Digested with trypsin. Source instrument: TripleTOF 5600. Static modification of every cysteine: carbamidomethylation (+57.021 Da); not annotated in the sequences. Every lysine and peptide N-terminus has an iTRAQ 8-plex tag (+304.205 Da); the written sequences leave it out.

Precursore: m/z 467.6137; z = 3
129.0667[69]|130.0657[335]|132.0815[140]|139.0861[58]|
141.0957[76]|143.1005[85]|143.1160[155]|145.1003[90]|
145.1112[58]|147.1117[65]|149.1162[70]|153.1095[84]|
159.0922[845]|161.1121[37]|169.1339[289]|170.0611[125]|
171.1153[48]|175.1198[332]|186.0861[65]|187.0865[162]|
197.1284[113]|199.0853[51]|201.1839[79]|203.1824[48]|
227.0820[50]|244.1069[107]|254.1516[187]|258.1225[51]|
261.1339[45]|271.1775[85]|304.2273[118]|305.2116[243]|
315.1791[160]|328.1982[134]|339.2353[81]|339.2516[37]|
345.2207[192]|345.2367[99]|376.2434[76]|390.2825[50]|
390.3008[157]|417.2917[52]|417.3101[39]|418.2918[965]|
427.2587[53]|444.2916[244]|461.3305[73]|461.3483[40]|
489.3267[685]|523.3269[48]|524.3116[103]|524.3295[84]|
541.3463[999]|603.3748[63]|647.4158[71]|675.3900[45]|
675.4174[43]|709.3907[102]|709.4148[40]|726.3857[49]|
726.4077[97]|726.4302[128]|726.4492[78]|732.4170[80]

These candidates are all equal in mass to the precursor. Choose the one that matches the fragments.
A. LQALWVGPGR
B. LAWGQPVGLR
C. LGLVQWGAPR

LAWGQPVGLR, choice B.

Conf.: very strong
Marked peaks:
imm. W 159.0922
PV-28 internal 169.1339
y1 175.1198
GQ internal 186.0861
PV internal 197.1284
WG internal 244.1069
PVG internal 254.1516
AW internal 258.1225
y5^2 271.1775
intact tag 305.2116
y3-17 328.1982
y3 345.2207
a1 390.3008
b1 418.2918
y4-17 427.2587
y4 444.2916
a2 461.3305
b2 489.3267
y5-17 524.3116
y5 541.3463
a3 647.4158
b3 675.4174
y7-17 709.3907
y7 726.4302